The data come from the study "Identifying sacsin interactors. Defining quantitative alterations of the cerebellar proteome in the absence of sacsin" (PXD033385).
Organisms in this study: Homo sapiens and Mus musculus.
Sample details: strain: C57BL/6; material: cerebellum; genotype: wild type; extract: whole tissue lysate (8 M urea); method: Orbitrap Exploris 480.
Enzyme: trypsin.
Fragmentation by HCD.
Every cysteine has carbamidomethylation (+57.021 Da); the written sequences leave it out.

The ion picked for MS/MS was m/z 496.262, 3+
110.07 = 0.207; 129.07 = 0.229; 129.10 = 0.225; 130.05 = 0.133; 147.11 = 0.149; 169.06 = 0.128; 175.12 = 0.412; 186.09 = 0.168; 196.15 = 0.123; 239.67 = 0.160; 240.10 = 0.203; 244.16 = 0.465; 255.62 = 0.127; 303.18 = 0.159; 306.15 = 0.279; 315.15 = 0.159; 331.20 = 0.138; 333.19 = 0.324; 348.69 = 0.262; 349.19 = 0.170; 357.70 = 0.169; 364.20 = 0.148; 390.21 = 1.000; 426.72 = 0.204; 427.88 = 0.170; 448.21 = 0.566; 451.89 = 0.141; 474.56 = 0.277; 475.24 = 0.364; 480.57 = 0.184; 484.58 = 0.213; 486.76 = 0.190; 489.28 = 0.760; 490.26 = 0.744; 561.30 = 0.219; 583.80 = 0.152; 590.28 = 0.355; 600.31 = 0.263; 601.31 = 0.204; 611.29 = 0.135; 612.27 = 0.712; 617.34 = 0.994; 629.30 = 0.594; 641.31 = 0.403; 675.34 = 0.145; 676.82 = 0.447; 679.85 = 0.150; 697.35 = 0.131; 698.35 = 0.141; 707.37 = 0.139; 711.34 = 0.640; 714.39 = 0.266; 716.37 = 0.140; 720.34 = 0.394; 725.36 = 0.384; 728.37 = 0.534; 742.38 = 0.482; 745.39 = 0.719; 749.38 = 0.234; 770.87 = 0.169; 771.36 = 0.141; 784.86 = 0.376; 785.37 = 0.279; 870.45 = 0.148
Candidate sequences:
#1 QQRDTIQQVSQR (0.99)
Calculated monoisotopic mass: 1485.7648 Da | Cleavages seen: 8 of 11 | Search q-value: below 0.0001 | Protein match: Oxidation resistance protein 1 (Oxr1, Q4KMM3) | Protein positions: 509-520 | Taxon: Mus musculus
Peak annotations:
175.12 → y1+
303.18 → y2+
390.21 → y3+
489.28 → y4+
617.34 → y5+
745.39 → y6+
679.85 → y11++
629.30 → b5+
315.15 → b5++
742.38 → b6+
870.45 → b7+
600.31 → y5-NH3+
728.37 → y6-NH3+
364.20 → y6-H2O++
240.10 → b2-NH3+
255.62 → b4-H2O++
611.29 → b5-H2O+
612.27 → b5-NH3+
306.15 → b5-H2O++
725.36 → b6-NH3+
426.72 → b7-H2O++
583.80 → b10-H2O++
490.26 → precursor-H2O+++